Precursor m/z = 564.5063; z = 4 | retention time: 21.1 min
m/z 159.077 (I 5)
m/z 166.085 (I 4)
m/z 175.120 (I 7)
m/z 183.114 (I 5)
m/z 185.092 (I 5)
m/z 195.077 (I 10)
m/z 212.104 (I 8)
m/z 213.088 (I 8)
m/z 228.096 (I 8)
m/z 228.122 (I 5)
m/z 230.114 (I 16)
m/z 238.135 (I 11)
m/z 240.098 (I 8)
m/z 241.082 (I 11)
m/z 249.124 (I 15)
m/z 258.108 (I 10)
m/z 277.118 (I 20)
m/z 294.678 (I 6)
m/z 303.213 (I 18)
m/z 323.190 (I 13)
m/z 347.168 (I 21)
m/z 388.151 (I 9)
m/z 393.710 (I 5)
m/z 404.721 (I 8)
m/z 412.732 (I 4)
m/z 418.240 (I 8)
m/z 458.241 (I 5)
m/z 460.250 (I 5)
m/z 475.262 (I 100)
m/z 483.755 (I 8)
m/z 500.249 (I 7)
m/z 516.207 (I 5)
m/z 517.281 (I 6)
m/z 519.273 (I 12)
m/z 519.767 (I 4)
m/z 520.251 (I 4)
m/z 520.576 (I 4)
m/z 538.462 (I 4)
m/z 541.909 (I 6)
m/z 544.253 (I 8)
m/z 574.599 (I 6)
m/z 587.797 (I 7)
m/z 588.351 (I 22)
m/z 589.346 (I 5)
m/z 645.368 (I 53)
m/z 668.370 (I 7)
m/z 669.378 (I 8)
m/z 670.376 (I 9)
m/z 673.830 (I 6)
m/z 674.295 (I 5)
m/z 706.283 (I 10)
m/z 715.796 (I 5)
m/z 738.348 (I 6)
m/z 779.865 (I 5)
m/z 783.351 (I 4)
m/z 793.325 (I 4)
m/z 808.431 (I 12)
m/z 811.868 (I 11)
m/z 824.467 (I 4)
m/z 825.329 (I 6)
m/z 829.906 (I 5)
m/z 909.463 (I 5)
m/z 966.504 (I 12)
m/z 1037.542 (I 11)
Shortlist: {"QEFEVM[+15.9949]ED[+57.0215]HAGTYGLGDRK": 0.65, "QEFEVM[+15.9949]EDH[+57.0215]AGTYGLGDRK": 0.15, "QEFEVM[+15.9949]E[+57.0215]DHAGTYGLGDRK": 0.05}
Taxon: Homo sapiens
Measured neutral mass: 2253.996 Da
Peak annotations, assuming the first: 159.077 internal GT, 230.114 a2, 238.135 y4++, 240.098 b2-H2O, 241.082 b2-NH3, 249.124 internal EF-CO, 258.108 b2, 277.118 internal EF, 294.678 y5++, 303.213 y2, 323.190 y6++, 388.151 b3-NH3, 404.721 y7++, 418.240 y3, 458.241 y4-NH3, 475.262 y4, 483.755 y9++, 516.207 b4-H2O, 519.273 y10++, 574.599 y15+++, 587.797 y11++, 588.351 y5, 645.368 y6, 673.830 y12++, 738.348 y13++, 779.865 y14-CH4SO++, 808.431 y7, 811.868 y14++, 825.329 b14-H2O++, 966.504 y9, 1037.542 y10

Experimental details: The sample material stems from Homo sapiens. Sample conditions: treatment: GSK3 beta kinase. Protein cleavage by trypsin. These are HCD spectra acquired on Orbitrap Exploris 480.